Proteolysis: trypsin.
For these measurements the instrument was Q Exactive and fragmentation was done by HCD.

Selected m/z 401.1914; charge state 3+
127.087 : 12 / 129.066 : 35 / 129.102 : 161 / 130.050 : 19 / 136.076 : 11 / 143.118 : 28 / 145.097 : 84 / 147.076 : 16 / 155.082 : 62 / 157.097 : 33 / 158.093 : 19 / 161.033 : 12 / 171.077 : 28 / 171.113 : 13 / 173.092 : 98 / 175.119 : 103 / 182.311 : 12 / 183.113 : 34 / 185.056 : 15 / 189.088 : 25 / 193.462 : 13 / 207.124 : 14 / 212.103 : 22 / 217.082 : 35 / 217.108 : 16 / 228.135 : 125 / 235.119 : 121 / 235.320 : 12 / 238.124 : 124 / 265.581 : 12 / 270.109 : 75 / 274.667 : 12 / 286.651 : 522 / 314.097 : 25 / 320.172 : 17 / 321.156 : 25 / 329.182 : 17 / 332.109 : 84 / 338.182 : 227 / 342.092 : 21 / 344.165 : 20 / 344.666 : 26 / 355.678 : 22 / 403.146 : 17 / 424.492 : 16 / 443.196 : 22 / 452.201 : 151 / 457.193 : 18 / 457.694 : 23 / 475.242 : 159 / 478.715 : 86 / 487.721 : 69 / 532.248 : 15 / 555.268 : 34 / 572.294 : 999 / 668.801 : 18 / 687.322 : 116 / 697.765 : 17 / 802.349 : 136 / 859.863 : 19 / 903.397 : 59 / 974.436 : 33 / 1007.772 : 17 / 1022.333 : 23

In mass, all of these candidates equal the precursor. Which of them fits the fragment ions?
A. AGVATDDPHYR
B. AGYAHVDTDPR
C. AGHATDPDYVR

Candidate A, AGVATDDPHYR. Matching b and y ions: 15 for A, 2 for B and 2 for C.

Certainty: very high, 99%
Ion assignments:
b2 129.066
int. GV-28 129.102
Imm-Y 136.076
int. VA-28 143.118
int. AT-28 145.097
int. AT-18 155.082
int. GV 157.097
y1-17 158.093
int. VA 171.113
int. AT 173.092
y1 175.119
int. TD-28 189.088
int. PH-28 207.124
int. TD 217.082
b3 228.135
int. PH 235.119
y3^2 238.124
y4^2 286.651
int. TDD-18 314.097
y2-18 320.172
y2-17 321.156
int. GVAT 329.182
int. TDD 332.109
y2 338.182
y5^2 344.165
int. ATDD 403.146
y7-18^2 443.196
y7^2 452.201
y3 475.242
y8-18^2 478.715
y8^2 487.721
y4-17 555.268
y4 572.294
y5 687.322
y6 802.349
y7 903.397
y8 974.436